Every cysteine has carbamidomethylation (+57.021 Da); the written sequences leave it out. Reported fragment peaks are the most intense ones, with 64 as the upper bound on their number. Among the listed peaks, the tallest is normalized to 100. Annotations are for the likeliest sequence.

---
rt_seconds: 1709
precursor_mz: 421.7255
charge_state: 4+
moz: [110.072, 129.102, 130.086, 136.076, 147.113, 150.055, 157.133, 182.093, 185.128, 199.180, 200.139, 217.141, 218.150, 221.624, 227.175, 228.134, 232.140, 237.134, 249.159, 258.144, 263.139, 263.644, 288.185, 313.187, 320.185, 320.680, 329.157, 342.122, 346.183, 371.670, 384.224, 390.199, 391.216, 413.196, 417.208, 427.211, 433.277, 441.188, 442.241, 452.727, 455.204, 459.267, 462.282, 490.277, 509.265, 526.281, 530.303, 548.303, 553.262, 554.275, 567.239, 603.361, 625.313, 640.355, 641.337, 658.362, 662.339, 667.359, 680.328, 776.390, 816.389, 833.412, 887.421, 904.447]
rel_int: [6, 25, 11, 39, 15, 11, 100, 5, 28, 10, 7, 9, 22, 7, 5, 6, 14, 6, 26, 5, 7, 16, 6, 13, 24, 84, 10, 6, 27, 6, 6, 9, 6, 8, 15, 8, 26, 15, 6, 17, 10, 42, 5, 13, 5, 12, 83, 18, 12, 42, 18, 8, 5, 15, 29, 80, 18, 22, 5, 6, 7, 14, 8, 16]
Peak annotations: 147.113 is y1 +K | 218.150 is y2 +A | 433.277 is y4 +SK | 217.141 is y4++ | 548.303 is y5 +D | 662.339 is y6 +N | 776.390 is y7 +N | 833.412 is y8 +G | 417.208 is y8++ | 904.447 is y9 +A | 452.727 is y9++ | 509.265 is y10++ +I | 455.204 is b4 | 554.275 is b5 +V | 667.359 is b6 +I | 129.102 is y1-H2O | 130.086 is y1-NH3 | 200.139 is y2-H2O | 816.389 is y8-NH3 | 887.421 is y9-NH3 | 490.277 is b5-CH4SO | 603.361 is b6-CH4SO | 427.211 is a4 | 526.281 is a5 | 342.122 is int GM[Oxidation]H | 441.188 is int GM[Oxidation]HV | 110.072 is immonium H
Sequence: LGM[Oxidation]HVIIAGNNDSKAK
Probability correct: 0.99
Precursor error: -2.7 ppm
Explained intensity: 32%
Bonds covered: 11 of 15
Source protein: Polyprenol dehydrogenase (DHRSX, Q8N5I4)
Residues: 66-81
Taxon: Homo sapiens
Observed mass: 1682.873 Da
Order not shown by the fragments: L1-H4, S13-K14

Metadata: The sample was prepared from Homo sapiens. Digestion protease: trypsin. The fragments were produced by HCD.